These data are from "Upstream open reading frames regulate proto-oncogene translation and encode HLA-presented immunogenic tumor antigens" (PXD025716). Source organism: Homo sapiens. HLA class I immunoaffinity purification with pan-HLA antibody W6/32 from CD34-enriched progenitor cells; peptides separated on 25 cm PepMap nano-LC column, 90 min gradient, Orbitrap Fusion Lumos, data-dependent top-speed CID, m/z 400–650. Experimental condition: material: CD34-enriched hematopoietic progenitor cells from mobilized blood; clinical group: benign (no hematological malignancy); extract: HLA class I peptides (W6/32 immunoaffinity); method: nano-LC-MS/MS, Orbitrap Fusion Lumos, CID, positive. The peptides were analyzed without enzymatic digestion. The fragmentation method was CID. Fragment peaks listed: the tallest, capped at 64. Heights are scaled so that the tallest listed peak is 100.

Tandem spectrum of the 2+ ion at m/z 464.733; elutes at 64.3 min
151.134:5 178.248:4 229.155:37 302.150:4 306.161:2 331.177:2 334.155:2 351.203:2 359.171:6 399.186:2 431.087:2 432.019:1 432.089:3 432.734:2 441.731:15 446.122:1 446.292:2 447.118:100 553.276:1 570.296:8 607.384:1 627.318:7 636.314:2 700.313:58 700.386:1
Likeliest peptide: GPFGPPM(ox)PL (confidence 99%)
PTMs: oxidation on M7
Formula: C44H65N9O11S
Theoretical neutral mass: 927.4524 Da
Share of listed intensity explained: 47%
Bonds covered: 4 of 8
Protein match: Phosphatidylinositol 3,4,5-trisphosphate 5-phosphatase 1 (INPP5D, Q92835)
Protein's organism: Homo sapiens
Observed mass: 927.451 Da
Labelled peaks: y2 at 229.155 | b3 at 302.150 | a4 at 331.177 | b4 at 359.171 | p-CH4SO++ at 432.734 | b6 at 553.276 | y5 at 570.296 | y6 at 627.318 | b7-CH4SO at 636.314 | b7 at 700.313